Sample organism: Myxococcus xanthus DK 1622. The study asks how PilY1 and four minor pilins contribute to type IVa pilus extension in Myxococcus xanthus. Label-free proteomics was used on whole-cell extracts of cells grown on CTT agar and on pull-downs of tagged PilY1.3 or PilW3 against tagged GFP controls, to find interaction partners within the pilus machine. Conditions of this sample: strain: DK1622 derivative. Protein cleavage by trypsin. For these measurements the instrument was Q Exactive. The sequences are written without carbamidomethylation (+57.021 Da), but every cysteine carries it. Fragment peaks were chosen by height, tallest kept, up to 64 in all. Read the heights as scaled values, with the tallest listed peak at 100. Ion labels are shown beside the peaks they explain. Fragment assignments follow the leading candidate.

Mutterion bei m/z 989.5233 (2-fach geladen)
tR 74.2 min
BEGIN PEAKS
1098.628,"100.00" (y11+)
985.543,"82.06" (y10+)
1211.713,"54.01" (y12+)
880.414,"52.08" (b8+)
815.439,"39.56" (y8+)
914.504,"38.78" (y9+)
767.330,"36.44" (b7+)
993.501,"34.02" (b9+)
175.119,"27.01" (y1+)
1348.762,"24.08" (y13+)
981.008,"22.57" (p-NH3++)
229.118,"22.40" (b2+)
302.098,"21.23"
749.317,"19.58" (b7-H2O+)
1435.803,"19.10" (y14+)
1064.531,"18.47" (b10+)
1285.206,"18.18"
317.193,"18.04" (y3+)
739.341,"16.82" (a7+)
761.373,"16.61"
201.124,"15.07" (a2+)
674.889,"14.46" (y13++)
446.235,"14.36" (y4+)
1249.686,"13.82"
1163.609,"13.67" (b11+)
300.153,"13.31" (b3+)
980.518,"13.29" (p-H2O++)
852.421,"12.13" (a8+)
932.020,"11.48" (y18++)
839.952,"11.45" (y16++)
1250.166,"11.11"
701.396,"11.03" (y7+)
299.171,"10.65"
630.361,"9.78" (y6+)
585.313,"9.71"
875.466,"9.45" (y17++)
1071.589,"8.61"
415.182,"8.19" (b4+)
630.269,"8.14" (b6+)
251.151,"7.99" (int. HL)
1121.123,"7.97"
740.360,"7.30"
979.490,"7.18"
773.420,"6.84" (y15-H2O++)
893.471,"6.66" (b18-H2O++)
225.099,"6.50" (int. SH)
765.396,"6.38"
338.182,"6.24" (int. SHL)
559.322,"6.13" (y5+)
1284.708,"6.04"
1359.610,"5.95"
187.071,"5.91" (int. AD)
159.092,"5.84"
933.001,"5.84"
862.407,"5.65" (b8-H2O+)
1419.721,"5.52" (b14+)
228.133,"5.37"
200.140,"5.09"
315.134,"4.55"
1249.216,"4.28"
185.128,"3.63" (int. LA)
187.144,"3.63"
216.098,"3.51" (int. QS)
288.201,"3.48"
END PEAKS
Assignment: DLADQSHLLAVNAAIEAAR
Match probability: 0.99
Modifications: none
Calculated monoisotopic mass: 1977.0280 Da
Share of listed intensity explained: 82%
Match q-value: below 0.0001
Residues whose order the peaks leave open: none